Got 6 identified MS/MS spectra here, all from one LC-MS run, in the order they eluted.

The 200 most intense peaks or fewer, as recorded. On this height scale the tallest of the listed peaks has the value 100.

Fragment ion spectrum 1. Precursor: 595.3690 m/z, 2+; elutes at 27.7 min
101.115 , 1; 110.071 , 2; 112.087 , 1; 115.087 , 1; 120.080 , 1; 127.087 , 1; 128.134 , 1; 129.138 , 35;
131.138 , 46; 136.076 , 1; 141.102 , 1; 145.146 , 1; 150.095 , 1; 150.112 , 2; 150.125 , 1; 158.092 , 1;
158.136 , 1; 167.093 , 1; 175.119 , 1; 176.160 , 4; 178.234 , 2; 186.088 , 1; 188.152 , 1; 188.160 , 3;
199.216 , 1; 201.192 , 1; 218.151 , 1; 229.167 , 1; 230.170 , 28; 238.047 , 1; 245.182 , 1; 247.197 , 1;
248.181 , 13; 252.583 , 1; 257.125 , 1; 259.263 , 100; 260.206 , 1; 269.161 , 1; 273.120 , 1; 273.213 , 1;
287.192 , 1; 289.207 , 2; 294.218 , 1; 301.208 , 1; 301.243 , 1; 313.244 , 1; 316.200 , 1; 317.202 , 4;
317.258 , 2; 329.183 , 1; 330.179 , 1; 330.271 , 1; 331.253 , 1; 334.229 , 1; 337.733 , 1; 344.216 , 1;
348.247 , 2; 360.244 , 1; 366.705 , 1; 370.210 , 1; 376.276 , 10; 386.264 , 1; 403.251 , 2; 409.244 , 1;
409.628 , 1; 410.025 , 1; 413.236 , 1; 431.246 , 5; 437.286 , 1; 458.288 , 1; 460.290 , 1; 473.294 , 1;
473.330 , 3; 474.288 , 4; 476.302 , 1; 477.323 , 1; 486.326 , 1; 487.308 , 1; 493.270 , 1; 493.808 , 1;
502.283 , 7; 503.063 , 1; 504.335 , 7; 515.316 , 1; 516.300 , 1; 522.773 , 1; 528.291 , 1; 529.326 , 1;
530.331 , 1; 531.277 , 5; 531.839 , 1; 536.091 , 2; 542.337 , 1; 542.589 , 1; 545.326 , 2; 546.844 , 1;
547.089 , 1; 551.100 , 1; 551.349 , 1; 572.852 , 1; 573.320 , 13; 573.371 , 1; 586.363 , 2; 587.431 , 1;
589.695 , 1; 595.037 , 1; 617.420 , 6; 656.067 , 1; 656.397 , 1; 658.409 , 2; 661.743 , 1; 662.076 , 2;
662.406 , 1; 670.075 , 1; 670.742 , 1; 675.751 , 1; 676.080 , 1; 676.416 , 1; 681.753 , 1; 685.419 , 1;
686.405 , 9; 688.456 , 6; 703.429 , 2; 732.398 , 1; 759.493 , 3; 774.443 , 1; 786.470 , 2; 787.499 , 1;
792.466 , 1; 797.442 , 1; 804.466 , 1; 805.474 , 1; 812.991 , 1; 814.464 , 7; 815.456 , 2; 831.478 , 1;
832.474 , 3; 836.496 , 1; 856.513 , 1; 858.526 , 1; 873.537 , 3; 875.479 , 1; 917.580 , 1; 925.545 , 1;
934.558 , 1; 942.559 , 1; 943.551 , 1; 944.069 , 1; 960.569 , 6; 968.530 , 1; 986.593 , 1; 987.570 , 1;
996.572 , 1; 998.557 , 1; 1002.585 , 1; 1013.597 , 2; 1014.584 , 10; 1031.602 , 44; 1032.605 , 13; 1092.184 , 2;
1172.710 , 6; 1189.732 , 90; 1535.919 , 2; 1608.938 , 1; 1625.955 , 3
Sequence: [TMT6plex]-SNAALQK[TMT6plex] (99%)
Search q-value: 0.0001; Protein: Probable ABC transporter extracellular-binding protein YckB (yckB, P42400); Residues: 240-246; Organism: Bacillus subtilis; Order not shown by the fragments: none
Peak labels: 376.276 -> y1, 504.335 -> y2, 617.420 -> y3, 688.456 -> y4, 759.493 -> y5, 873.537 -> y6, 317.202 -> b1, 431.246 -> b2, 502.283 -> b3, 573.320 -> b4, 686.405 -> b5, 814.464 -> b6, 486.326 -> y2-H2O, 487.308 -> y2-NH3, 856.513 -> y6-NH3, 413.236 -> b2-H2O, 797.442 -> b6-NH3, 289.207 -> a1, 403.251 -> a2, 474.288 -> a3, 545.326 -> a4, 658.409 -> a5, 786.470 -> a6, 586.363 -> prec-H2O^2, 1189.732 -> prec, 257.125 -> internal-NAA, 370.210 -> internal-NAAL, 230.170 -> cleaved tag, 128.134 -> tag reporter, 129.138 -> tag reporter, 131.138 -> tag reporter

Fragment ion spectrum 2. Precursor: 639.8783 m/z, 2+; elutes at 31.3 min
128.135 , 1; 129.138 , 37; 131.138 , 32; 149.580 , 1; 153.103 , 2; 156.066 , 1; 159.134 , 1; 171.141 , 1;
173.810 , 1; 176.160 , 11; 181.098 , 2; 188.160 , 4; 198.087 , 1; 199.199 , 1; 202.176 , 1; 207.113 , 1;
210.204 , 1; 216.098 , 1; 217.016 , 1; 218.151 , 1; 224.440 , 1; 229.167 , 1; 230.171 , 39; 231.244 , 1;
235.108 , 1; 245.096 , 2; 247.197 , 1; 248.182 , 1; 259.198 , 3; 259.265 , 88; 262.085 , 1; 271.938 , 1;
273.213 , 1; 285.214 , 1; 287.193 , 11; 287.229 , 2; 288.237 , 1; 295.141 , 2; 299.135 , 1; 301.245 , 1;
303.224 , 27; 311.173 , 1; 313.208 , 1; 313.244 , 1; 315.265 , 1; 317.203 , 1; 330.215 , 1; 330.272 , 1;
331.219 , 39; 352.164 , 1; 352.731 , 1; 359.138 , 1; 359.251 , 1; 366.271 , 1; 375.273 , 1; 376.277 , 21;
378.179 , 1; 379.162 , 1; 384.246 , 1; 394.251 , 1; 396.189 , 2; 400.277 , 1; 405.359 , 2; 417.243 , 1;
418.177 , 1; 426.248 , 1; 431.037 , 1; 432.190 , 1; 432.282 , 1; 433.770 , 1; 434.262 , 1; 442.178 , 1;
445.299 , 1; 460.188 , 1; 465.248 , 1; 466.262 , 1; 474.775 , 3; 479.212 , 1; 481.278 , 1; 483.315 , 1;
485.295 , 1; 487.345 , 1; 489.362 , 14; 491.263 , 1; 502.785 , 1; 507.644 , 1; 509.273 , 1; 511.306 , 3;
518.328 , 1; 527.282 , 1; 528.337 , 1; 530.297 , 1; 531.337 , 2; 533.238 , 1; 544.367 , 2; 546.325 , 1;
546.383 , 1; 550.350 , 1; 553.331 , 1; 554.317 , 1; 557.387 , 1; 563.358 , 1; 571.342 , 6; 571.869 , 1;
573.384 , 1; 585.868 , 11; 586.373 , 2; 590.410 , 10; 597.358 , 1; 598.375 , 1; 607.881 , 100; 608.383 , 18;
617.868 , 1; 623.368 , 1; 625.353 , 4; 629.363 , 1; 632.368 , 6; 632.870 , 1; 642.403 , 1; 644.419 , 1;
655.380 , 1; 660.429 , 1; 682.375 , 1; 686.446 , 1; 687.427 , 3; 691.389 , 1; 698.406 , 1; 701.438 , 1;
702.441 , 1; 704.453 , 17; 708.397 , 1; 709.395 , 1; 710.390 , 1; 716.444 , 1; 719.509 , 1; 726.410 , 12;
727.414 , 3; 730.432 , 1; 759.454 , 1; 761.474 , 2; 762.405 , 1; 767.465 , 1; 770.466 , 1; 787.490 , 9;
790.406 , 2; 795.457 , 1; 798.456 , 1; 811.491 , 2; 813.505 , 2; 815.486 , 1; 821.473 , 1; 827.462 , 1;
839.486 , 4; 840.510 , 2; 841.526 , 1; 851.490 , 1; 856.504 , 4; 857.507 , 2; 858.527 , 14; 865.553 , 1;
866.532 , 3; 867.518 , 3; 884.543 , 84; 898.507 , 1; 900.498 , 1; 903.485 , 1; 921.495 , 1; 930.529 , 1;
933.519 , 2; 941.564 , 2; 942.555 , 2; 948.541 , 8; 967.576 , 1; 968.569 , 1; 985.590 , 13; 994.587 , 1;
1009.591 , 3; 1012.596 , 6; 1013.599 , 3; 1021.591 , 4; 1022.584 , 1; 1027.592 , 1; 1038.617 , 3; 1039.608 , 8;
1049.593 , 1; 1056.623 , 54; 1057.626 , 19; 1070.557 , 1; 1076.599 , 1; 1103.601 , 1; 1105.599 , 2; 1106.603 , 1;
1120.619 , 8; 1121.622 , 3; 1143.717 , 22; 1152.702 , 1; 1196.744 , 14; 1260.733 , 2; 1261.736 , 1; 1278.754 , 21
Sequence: [TMT6plex]-TPM[Oxidation]NTLK[TMT6plex] (99%)
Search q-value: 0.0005; Protein: Carboxylesterase (est, O32232); Residues: 158-164; Organism: Bacillus subtilis; Order not shown by the fragments: none
Peak labels: 376.277 -> y1, 489.362 -> y2, 590.410 -> y3, 704.453 -> y4, 352.731 -> y4^2, 851.490 -> y5, 426.248 -> y5^2, 948.541 -> y6, 474.775 -> y6^2, 331.219 -> b1, 790.406 -> b5, 903.485 -> b6, 359.251 -> y1-NH3, 573.384 -> y3-NH3, 686.446 -> y4-H2O, 687.427 -> y4-NH3, 787.490 -> y5-CH4SO, 394.251 -> y5-CH4SO^2, 417.243 -> y5-H2O^2, 884.543 -> y6-CH4SO, 930.529 -> y6-H2O, 466.262 -> y6-NH3^2, 625.353 -> b4-CH4SO, 839.486 -> b6-CH4SO, 303.224 -> a1, 400.277 -> a2, 762.405 -> a5, 607.881 -> prec-CH4SO^2, 1278.754 -> prec, 230.171 -> cleaved tag, 128.135 -> tag reporter, 129.138 -> tag reporter, 131.138 -> tag reporter, 608.383 -> prec-CH4SO^2 iso1

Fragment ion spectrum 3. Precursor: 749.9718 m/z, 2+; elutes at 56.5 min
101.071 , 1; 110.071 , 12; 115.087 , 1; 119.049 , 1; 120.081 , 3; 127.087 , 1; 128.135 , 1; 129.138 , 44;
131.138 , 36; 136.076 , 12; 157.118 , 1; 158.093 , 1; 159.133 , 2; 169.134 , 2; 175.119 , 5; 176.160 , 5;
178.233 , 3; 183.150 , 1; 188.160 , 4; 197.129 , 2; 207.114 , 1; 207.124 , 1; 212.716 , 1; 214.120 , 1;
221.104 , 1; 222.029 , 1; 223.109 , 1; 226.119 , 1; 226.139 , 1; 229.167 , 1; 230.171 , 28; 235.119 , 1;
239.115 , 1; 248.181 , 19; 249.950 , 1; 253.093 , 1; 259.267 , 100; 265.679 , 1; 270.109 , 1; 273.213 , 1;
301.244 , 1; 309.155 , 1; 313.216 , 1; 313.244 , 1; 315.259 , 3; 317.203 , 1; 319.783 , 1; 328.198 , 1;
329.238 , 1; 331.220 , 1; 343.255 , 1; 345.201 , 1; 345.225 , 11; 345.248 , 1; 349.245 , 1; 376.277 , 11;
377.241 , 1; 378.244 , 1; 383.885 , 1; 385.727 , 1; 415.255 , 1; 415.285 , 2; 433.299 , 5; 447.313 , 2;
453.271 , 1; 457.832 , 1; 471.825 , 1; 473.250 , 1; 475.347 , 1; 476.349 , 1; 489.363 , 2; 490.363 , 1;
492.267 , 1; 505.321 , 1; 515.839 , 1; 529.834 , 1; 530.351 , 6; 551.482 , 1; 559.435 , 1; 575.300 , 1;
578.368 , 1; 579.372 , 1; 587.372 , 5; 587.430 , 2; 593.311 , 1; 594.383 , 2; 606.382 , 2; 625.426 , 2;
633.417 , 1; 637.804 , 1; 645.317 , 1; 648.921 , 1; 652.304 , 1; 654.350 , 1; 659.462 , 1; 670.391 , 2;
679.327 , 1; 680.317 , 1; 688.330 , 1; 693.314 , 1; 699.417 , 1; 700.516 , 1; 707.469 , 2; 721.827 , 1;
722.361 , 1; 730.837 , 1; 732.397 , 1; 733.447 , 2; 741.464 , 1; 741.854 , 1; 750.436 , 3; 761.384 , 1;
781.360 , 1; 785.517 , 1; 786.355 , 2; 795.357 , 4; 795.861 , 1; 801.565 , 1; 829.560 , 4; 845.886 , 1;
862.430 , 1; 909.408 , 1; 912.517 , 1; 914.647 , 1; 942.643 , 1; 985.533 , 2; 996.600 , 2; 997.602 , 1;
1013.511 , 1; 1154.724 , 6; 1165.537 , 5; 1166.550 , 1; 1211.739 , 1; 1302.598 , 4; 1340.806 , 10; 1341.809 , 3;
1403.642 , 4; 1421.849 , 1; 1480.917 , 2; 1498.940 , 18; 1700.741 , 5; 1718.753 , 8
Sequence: [TMT6plex]-K[TMT6plex]LELPDGIR (90%)
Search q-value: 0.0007; Protein: Large ribosomal subunit protein bL9 (rplI, P37437); Residues: 114-122; Organism: Bacillus subtilis; Order not shown by the fragments: P5-D6
Peak labels: 175.119 -> y1, 345.225 -> y3, 670.391 -> y6, 912.517 -> y8, 587.430 -> b1, 700.516 -> b2, 829.560 -> b3, 942.643 -> b4, 471.825 -> b4^2, 1154.724 -> b6, 1211.739 -> b7, 606.382 -> b7^2, 158.093 -> y1-NH3, 328.198 -> y3-NH3, 559.435 -> a1, 801.565 -> a3, 914.647 -> a4, 741.464 -> prec-NH3^2, 1498.940 -> prec, 230.171 -> cleaved tag, 128.135 -> tag reporter, 129.138 -> tag reporter, 131.138 -> tag reporter

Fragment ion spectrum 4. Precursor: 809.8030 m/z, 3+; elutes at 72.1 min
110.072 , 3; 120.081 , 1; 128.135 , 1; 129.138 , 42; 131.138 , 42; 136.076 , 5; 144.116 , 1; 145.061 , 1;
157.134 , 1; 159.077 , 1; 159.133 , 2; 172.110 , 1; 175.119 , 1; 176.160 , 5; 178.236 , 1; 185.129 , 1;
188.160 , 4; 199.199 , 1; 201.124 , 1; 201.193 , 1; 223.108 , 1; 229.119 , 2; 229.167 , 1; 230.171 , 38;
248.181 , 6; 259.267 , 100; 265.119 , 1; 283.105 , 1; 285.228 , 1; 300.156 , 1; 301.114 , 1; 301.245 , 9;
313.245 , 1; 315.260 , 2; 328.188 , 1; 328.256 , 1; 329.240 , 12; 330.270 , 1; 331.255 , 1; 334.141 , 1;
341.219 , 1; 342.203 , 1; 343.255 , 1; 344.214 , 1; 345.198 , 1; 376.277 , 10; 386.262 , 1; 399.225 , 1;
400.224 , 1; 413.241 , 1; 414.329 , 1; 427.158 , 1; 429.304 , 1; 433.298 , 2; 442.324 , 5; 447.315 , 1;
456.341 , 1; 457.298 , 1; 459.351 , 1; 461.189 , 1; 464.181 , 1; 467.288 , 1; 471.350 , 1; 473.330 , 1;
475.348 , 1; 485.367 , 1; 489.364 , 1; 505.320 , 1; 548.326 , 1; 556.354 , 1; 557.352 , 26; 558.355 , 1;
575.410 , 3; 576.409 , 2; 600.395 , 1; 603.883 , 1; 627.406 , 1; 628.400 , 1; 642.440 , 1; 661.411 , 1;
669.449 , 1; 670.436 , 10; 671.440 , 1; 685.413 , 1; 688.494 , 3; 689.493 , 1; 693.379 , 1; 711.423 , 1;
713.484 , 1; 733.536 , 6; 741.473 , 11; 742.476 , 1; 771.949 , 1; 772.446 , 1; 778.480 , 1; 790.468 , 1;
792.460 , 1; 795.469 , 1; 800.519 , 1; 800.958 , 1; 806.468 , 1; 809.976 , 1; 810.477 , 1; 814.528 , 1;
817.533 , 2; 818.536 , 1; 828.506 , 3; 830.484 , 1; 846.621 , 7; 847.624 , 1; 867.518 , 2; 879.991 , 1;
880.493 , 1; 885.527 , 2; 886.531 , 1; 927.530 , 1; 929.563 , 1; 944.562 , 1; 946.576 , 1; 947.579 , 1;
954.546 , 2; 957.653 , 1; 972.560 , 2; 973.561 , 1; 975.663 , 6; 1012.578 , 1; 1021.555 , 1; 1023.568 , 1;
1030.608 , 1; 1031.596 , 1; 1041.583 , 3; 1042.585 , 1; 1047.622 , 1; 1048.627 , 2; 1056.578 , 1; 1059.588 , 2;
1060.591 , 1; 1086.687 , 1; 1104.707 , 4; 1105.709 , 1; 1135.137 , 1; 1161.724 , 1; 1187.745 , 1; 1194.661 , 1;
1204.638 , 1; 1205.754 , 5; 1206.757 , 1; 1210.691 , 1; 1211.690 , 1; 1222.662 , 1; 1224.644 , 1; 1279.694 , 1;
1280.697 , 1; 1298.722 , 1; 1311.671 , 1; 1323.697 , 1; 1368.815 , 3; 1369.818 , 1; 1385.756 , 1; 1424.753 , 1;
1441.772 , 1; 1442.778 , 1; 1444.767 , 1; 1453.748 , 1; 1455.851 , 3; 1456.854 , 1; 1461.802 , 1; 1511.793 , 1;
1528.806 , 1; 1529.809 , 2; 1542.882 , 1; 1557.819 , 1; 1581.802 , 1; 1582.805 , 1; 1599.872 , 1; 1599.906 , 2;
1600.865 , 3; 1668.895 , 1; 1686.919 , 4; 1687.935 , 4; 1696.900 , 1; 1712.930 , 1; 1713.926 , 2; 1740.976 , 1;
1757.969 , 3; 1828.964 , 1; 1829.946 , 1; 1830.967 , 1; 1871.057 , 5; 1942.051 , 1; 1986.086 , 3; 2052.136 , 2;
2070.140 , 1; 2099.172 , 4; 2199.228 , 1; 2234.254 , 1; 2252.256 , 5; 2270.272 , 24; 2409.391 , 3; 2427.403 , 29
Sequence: [TMT6plex]-VLDLASGSSYTEELK[TMT6plex]K[TMT6plex] (99%)
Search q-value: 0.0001; Protein: 5-deoxy-glucuronate isomerase (iolB, P42413); Residues: 37-52; Organism: Bacillus subtilis; Order not shown by the fragments: none
Peak labels: 376.277 -> y1, 733.536 -> y2, 846.621 -> y3, 975.663 -> y4, 1104.707 -> y5, 1205.754 -> y6, 1368.815 -> y7, 1455.851 -> y8, 1542.882 -> y9, 771.949 -> y9^2, 1599.906 -> y10, 1757.969 -> y12, 1871.057 -> y13, 1986.086 -> y14, 2099.172 -> y15, 329.240 -> b1, 442.324 -> b2, 557.352 -> b3, 670.436 -> b4, 741.473 -> b5, 828.506 -> b6, 885.527 -> b7, 972.560 -> b8, 1059.588 -> b9, 1222.662 -> b10, 1323.697 -> b11, 1581.802 -> b13, 2052.136 -> b15, 957.653 -> y4-H2O, 1086.687 -> y5-H2O, 1187.745 -> y6-H2O, 867.518 -> b7-H2O, 954.546 -> b8-H2O, 1041.583 -> b9-H2O, 1204.638 -> b10-H2O, 301.245 -> a1, 414.329 -> a2, 642.440 -> a4, 944.562 -> a8, 1031.596 -> a9, 1194.661 -> a10, 2427.403 -> prec, 300.156 -> internal-DLA, 342.203 -> internal-LDL, 413.241 -> internal-LDLA, 600.395 -> internal-ELK[TMT6plex], 136.076 -> Y immonium, 230.171 -> cleaved tag, 128.135 -> tag reporter, 129.138 -> tag reporter, 131.138 -> tag reporter, 558.355 -> b3 iso1, 671.440 -> b4 iso1, 742.476 -> b5 iso1, 847.624 -> y3 iso1, 886.531 -> b7 iso1, 973.561 -> b8 iso1, 1042.585 -> b9-H2O iso1, 1060.591 -> b9 iso1, 1105.709 -> y5 iso1, 1206.757 -> y6 iso1, 1369.818 -> y7 iso1, 1456.854 -> y8 iso1, 1582.805 -> b13 iso1

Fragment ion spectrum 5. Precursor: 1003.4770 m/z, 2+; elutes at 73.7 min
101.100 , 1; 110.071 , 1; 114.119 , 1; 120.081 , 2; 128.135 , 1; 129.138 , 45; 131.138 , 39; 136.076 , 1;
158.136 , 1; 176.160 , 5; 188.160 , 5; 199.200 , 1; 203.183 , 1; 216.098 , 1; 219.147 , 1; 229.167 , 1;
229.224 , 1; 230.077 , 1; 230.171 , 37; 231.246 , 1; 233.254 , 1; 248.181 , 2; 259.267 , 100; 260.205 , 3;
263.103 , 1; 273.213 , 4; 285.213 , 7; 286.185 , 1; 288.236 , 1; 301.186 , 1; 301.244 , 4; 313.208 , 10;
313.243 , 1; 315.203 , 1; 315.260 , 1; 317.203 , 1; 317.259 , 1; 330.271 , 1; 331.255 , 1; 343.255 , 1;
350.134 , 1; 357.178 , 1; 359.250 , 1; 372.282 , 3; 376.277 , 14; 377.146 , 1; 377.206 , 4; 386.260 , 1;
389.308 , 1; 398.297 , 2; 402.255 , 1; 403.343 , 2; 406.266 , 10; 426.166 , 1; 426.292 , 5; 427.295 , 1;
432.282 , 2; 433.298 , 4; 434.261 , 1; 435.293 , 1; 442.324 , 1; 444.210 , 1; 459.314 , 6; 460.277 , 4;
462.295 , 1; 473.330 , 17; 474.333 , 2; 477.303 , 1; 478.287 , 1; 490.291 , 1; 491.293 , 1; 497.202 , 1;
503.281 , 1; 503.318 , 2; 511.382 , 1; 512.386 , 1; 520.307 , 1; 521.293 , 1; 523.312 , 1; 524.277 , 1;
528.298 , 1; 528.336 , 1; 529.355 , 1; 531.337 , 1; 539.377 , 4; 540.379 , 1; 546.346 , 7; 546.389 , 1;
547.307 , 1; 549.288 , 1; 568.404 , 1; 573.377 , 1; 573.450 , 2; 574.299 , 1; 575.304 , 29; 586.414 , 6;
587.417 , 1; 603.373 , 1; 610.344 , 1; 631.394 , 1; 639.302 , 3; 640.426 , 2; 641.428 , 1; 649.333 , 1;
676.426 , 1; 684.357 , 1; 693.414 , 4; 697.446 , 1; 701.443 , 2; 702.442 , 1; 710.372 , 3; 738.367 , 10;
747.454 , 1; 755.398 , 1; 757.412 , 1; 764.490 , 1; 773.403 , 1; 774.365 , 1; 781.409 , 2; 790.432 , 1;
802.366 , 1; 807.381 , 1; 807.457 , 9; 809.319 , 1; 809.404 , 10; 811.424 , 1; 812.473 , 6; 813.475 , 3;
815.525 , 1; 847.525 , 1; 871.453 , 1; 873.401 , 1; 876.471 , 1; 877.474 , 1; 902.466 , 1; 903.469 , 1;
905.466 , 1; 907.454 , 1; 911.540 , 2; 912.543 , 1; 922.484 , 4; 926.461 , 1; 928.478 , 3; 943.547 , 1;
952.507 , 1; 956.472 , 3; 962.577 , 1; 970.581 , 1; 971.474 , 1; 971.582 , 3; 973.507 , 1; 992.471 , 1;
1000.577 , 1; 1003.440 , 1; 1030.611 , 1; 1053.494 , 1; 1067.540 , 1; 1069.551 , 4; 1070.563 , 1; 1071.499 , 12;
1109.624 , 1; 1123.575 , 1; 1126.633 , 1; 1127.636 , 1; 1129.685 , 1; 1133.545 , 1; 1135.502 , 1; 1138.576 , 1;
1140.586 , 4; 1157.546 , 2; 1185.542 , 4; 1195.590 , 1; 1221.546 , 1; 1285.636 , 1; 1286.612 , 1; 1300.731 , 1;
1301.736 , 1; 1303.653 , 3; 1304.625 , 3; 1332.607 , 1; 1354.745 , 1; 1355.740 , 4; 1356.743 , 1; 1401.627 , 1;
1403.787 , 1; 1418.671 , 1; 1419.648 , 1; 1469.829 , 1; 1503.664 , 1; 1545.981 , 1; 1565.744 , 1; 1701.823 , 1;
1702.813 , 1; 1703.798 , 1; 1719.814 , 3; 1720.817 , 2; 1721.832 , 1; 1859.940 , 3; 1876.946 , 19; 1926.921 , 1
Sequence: [TMT6plex]-M[Oxidation]FDYAFDNFSM[Oxidation]K[TMT6plex] (90%)
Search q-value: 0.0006; Protein: D-alanyl-D-alanine carboxypeptidase DacA (dacA, P08750); Residues: 302-313; Organism: Bacillus subtilis; Order not shown by the fragments: F6-D7
Peak labels: 376.277 -> y1, 523.312 -> y2, 610.344 -> y3, 757.412 -> y4, 871.453 -> y5, 1133.545 -> y7, 377.206 -> b1, 524.277 -> b2, 639.302 -> b3, 802.366 -> b4, 873.401 -> b5, 1135.502 -> b7, 359.250 -> y1-NH3, 459.314 -> y2-CH4SO, 546.346 -> y3-CH4SO, 693.414 -> y4-CH4SO, 807.457 -> y5-CH4SO, 922.484 -> y6-CH4SO, 1069.551 -> y7-CH4SO, 1140.586 -> y8-CH4SO, 1303.653 -> y9-CH4SO, 1418.671 -> y10-CH4SO, 1565.744 -> y11-CH4SO, 460.277 -> b2-CH4SO, 575.304 -> b3-CH4SO, 738.367 -> b4-CH4SO, 809.404 -> b5-CH4SO, 956.472 -> b6-CH4SO, 1071.499 -> b7-CH4SO, 1185.542 -> b8-CH4SO, 1332.607 -> b9-CH4SO, 1419.648 -> b10-CH4SO, 774.365 -> a4, 971.474 -> prec-CH4SO^2, 120.081 -> F immonium, 136.076 -> Y immonium, 230.171 -> cleaved tag, 128.135 -> tag reporter, 129.138 -> tag reporter, 131.138 -> tag reporter, 1070.563 -> y7-CH4SO iso1
Probably co-isolated: [TMT6plex]-M[Oxidation]IITGDVSQIDLPK[TMT6plex], charge 2, m/z 1002.58; its peaks: 473.330 -> y2, 490.291 -> b2, 586.414 -> y3, 603.373 -> b3, 701.443 -> y4, 876.471 -> b6, 1300.731 -> y10

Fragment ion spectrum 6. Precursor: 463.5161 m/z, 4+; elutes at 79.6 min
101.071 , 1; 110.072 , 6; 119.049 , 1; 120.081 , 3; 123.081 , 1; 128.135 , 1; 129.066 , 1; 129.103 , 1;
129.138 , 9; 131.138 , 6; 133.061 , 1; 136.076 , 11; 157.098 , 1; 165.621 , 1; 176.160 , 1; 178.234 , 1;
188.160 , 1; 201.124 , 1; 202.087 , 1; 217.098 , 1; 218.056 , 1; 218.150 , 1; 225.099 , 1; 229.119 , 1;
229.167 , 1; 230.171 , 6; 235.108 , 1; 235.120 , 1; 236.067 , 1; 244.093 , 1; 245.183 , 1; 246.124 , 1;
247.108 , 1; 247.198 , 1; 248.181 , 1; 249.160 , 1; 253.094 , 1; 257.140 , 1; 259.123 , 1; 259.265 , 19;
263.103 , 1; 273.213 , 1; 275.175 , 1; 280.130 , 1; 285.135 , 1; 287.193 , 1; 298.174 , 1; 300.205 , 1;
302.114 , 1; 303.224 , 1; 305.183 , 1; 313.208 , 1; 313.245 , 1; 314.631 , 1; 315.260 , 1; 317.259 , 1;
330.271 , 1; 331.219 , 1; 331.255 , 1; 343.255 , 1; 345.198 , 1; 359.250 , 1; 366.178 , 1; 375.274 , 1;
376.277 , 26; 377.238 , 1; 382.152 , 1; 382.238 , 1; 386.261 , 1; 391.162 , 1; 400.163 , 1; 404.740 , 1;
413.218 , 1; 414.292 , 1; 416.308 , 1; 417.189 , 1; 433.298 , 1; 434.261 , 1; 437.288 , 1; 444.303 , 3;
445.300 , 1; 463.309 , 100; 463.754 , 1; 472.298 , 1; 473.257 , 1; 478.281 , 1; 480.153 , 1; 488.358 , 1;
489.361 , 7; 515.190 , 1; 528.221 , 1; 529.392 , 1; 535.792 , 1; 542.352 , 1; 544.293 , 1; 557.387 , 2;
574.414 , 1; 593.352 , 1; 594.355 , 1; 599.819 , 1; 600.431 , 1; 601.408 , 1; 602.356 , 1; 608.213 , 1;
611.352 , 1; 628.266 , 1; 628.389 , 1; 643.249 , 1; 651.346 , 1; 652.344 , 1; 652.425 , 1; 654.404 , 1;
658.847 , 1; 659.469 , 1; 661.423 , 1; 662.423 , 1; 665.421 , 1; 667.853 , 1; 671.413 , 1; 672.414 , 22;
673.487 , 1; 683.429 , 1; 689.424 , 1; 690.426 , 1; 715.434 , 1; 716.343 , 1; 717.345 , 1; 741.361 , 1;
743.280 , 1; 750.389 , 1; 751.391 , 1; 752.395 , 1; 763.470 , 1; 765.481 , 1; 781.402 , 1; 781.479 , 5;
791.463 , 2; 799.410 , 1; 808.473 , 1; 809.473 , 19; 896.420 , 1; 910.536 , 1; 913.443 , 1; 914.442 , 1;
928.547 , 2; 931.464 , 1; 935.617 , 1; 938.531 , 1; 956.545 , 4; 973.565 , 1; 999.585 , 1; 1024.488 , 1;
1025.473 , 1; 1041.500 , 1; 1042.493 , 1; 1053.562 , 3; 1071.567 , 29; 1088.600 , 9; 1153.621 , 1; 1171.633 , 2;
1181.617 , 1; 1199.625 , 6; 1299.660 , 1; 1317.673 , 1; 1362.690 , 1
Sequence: [TMT6plex]-TLLDHFDQYIK[TMT6plex] (99%)
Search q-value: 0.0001; Protein: Lon protease 1 (lon1, P37945); Residues: 131-141; Organism: Bacillus subtilis; Order not shown by the fragments: none
Peak labels: 376.277 -> y1, 489.361 -> y2, 245.183 -> y2^2, 652.425 -> y3, 331.219 -> b1, 444.303 -> b2, 557.387 -> b3, 672.414 -> b4, 809.473 -> b5, 956.545 -> b6, 1071.567 -> b7, 1199.625 -> b8, 1362.690 -> b9, 359.250 -> y1-NH3, 654.404 -> b4-H2O, 791.463 -> b5-H2O, 938.531 -> b6-H2O, 1053.562 -> b7-H2O, 1181.617 -> b8-H2O, 303.224 -> a1, 416.308 -> a2, 529.392 -> a3, 781.479 -> a5, 928.547 -> a6, 1171.633 -> a8, 201.124 -> internal-LD-CO, 225.099 -> internal-DH-CO, 229.119 -> internal-LD, 235.108 -> internal-FD-CO, 244.093 -> internal-DQ, 253.094 -> internal-DH, 257.140 -> internal-HF-CO, 263.103 -> internal-FD, 285.135 -> internal-HF, 366.178 -> internal-LDH, 391.162 -> internal-FDQ, 400.163 -> internal-DHF, 515.190 -> internal-DHFD, 528.221 -> internal-HFDQ, 101.071 -> Q immonium, 110.072 -> H immonium, 120.081 -> F immonium, 136.076 -> Y immonium, 230.171 -> cleaved tag, 128.135 -> tag reporter, 129.138 -> tag reporter, 131.138 -> tag reporter

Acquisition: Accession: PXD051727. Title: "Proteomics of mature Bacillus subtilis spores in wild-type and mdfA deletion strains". Organism: Bacillus subtilis PY79. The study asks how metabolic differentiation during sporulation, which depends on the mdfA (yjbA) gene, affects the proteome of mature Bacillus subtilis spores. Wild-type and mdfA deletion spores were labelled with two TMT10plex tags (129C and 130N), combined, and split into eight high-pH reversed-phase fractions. The peptides come from proteins digested with trypsin. Instrument | Orbitrap Fusion.